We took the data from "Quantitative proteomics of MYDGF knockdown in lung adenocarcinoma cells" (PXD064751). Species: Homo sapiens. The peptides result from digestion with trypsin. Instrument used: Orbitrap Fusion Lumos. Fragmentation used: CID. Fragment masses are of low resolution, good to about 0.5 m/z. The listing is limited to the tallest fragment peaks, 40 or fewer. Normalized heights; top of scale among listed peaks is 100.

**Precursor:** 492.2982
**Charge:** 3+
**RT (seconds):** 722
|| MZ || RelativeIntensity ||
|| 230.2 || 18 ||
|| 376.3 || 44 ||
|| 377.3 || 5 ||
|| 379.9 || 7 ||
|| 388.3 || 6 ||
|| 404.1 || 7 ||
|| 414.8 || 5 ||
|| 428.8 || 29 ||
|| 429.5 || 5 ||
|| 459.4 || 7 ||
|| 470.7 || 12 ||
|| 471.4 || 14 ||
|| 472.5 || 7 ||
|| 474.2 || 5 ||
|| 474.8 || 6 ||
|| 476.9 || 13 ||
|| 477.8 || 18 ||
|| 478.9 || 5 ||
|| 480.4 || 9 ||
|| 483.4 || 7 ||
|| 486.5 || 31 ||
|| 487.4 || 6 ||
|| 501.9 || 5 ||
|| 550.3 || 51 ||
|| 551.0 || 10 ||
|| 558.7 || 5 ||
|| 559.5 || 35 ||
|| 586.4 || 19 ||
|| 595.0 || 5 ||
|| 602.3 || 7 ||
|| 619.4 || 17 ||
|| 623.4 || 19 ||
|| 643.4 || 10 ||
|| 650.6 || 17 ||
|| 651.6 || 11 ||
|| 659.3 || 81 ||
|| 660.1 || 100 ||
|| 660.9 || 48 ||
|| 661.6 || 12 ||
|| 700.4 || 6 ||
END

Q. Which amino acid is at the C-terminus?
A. Lysine, symbol K.

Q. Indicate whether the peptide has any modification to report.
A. Yes - a TMT 6/10/11-plex tag on the N-terminus and a TMT 6/10/11-plex tag on K10.

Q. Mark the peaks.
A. 376.3 -> y1 +K(tmt), 619.4 -> y3 +QD, 595.0 -> y9 2+, 388.3 -> b2 +(tmt)-GT, 586.4 -> b4 +VV, 643.4 -> b5 +G, 700.4 -> b6 +G, 428.8 -> b7 2+ +R, 550.3 -> b9 2+ +QD, 459.4 -> a3, 486.5 -> prec-H2O 3+, 377.3 -> y1 isotope

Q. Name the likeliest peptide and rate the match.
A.
* (tmt)-GTVVGGRQDK(tmt) - 0.99

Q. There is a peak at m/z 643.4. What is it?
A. The peak at m/z 643.4 is the ion b5, which here means the first 5 residues (GTVVG), charge 1+.

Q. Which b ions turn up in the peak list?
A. b2, b4, b5, b6, b7 and b9.

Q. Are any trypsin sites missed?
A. After R7; 1 in total.